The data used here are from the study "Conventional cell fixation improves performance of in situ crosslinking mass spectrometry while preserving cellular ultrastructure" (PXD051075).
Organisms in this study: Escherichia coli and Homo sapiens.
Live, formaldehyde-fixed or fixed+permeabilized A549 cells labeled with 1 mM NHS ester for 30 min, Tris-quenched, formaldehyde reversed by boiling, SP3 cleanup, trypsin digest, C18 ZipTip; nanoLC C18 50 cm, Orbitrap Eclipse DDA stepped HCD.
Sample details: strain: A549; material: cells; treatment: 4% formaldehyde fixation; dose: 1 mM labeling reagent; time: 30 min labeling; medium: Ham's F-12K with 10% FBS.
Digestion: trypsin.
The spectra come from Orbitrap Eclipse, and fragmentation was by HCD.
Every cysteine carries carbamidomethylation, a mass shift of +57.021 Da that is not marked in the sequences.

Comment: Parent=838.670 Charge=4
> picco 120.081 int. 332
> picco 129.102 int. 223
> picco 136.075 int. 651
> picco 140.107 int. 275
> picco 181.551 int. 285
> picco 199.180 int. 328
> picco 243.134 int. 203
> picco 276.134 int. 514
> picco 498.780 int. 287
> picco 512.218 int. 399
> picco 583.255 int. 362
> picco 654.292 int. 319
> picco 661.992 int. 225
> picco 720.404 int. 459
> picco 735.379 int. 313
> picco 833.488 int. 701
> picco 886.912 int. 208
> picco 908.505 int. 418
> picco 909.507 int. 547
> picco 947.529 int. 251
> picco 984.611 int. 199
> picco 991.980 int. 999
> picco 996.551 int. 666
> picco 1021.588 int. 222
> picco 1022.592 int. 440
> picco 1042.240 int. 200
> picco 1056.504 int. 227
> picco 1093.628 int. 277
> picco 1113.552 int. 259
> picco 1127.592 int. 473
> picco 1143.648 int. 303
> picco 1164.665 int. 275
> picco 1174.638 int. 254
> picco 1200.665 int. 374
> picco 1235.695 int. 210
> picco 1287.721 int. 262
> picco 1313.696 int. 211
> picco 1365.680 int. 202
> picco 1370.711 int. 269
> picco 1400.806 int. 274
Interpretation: K[Propionyl]HGLEVIYMIEPIDEYCVQQLKEFEGK [about even]
Neutral mass: 3350.651 Da
Matched peaks: Imm-F (120.081), y1-18 (129.102), Imm-Y (136.075), b8^2 (498.780), b6 (720.404), b7 (833.488), y14^2 (886.912), y16^2 (991.980), b8 (996.551), y17^2 (1056.504), b9 (1127.592), y11 (1365.680)